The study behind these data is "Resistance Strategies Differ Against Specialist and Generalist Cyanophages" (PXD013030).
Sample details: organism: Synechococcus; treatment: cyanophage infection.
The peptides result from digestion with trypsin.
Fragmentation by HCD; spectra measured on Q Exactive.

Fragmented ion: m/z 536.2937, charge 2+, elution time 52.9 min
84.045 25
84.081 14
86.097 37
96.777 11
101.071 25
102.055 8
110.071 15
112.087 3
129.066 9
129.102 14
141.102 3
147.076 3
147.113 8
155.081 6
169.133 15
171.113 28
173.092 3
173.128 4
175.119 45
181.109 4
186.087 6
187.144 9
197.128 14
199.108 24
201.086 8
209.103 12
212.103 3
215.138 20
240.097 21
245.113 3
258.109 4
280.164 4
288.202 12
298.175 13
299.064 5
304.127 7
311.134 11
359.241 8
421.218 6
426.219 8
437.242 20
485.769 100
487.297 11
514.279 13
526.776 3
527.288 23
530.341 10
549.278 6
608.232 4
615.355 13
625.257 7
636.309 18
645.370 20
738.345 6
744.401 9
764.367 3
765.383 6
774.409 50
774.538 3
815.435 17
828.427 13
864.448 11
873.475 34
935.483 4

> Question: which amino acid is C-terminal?
Arginine (R)

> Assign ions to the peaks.
84.045: Imm-E-H2O, 84.081: Imm-K-NH3, 86.097: Imm-L/I, 102.055: Imm-E, 112.087: Imm-R-NH3, 169.133: int(PV-CO), 171.113: a2, 175.119: y1, 197.128: int(PV), 199.108: b2, 280.164: b3-H2O, 288.202: y2, 298.175: b3, 437.242: y7++, 485.769: y8++, 527.288: precursor-H2O++, 530.341: y4, 645.370: y5, 774.409: y6, 873.475: y7

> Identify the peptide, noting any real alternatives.
TPVEDNKLR
Match probability: 99%

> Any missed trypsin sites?
1, on the C-terminal side of K7.

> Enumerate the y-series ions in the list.
y1, y2, y4, y5, y6, y7 and y8.